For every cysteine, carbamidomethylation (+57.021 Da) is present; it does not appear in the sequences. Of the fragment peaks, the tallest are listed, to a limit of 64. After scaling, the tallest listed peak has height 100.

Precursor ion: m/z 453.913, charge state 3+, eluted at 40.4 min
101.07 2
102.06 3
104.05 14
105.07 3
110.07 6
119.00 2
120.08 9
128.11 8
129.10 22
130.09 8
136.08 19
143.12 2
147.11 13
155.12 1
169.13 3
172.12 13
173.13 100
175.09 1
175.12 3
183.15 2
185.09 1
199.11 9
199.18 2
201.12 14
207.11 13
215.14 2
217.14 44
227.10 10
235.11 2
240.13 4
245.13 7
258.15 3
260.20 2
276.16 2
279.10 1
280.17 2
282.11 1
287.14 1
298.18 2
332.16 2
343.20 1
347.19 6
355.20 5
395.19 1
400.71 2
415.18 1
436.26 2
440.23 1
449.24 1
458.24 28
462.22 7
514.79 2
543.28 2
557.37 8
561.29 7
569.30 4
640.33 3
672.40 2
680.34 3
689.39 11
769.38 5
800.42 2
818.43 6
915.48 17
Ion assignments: y1 at 147.11 | y2 at 276.16 | y3 at 347.19 | y4 at 462.22 | y5 at 561.29 | y6 at 689.39 | y7 at 818.43 | y8 at 915.48 | y8²⁺ at 458.24 | y9²⁺ at 514.79 | b2 at 201.12 | b3 at 332.16 | y1-H2O at 129.10 | y1-NH3 at 130.09 | y2-H2O at 258.15 | y5-H2O at 543.28 | y7-H2O at 800.42 | y7-H2O²⁺ at 400.71 | y8-H2O²⁺ at 449.24 | a2 at 173.13 | internal PE-CO at 199.11 | internal IM-CO at 217.14 | internal PE at 227.10 | internal IM at 245.13 | internal KVD at 343.20 | internal PEK at 355.20 | internal VDAE at 415.18 | internal PEKVD at 569.30 | internal PEKVDA at 640.33 | Imm-E at 102.06 | Imm-M at 104.05
Plausible peptides: {"SIMLPEKVDAEK": "99%"}
Modifications: none
Monoisotopic mass: 1358.7116 Da
Protein's organism: Kuenenia stuttgartiensis
Order not fixed by the main ion series: S1-I2

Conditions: Organisms in this study: Candidatus Kuenenia stuttgartensis and Candidatus Brocadia sapporoensis. The sample: material: enrichment culture biomass. Proteolysis was carried out with trypsin. Instrument: Q Exactive (fragmentation by HCD).